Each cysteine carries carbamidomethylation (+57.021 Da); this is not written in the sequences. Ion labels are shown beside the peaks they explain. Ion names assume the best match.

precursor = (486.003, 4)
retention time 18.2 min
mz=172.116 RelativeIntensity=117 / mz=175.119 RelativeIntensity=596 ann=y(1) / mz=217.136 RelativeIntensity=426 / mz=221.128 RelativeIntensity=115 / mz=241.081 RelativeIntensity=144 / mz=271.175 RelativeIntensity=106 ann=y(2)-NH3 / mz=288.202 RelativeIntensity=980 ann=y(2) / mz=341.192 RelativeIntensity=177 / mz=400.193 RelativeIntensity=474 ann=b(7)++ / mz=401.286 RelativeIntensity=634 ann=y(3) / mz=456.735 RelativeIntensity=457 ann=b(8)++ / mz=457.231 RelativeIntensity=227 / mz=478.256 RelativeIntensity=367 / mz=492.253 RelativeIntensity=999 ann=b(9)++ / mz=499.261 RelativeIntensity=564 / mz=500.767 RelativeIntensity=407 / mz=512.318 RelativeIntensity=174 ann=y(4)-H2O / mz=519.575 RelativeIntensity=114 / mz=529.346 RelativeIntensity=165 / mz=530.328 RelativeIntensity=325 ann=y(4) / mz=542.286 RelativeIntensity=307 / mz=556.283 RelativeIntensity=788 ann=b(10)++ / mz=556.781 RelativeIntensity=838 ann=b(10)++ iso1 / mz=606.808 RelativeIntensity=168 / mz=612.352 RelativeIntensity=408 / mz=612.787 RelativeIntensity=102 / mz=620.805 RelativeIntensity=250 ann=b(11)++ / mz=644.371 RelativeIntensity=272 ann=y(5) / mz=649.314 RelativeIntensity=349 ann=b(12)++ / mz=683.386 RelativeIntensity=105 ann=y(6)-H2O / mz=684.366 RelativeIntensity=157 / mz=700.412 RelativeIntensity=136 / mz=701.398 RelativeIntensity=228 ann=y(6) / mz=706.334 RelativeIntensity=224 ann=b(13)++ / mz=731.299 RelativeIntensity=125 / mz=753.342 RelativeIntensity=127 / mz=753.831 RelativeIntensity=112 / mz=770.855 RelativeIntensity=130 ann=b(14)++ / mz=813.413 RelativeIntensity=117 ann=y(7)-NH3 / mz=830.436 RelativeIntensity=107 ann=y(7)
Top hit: ARNEGRDLAQEGNEIIR
Assignment confidence: firm, 99%
PTMs: none
Chemical formula: C78H133N29O29
Monoisotopic mass: 1939.9824 Da
Matched intensity: 65%
Cleavages seen: 10 of 16
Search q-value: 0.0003
Neutral mass: 1939.983 Da
Order not shown by the fragments: A1-D7

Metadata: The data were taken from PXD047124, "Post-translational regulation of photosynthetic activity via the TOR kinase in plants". Sample organism: Nicotiana benthamiana. Recorded for this sample: material: leaf; treatment: vehicle (DMSO). Cleavage enzyme: trypsin. The measurements used Q Exactive as the mass spectrometer and HCD for fragmentation.